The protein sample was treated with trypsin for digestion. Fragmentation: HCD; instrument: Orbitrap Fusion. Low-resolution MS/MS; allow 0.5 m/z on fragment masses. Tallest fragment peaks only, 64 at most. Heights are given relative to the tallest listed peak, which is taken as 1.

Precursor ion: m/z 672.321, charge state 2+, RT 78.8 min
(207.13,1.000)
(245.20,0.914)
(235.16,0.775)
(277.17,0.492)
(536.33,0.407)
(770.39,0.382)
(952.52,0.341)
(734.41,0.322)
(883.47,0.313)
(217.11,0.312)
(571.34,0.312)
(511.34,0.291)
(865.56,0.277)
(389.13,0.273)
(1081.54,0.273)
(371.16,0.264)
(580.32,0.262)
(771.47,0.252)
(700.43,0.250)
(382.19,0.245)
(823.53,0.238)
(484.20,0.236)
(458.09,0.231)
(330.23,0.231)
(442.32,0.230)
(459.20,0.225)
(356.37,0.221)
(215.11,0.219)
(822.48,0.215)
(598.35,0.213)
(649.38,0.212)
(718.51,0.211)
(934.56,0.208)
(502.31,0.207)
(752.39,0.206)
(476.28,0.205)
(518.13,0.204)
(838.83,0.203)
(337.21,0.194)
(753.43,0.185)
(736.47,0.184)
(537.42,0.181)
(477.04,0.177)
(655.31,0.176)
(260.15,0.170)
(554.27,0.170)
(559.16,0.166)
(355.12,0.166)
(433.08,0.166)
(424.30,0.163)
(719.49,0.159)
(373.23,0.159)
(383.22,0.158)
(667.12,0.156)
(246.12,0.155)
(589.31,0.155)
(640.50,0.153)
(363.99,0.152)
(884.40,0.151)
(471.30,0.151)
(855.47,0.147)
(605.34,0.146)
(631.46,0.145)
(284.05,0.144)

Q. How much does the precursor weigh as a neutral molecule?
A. In daltons, 1342.627, from (m/z − 1.00728) × 2.

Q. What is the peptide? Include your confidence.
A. SFFESGDLSELL
Confidence: 0.99

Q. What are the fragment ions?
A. 207.13 (a2), 217.11 (b2-H2O), 235.16 (b2), 245.20 (y2), 382.19 (b3), 511.34 (b4), 580.32 (b5-H2O), 598.35 (b5), 655.31 (b6), 752.39 (b7-H2O), 770.39 (b7), 855.47 (a8), 883.47 (b8), 884.40 (b8 iso1), 952.52 (b9-H2O), 1081.54 (b10-H2O)

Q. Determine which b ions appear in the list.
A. b2, b3, b4, b5, b6, b7 and b8.

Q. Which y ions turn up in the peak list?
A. y2.

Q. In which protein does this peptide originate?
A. Aspartokinase 1, chloroplastic (AK1, Q9LYU8), residues 540 to 551.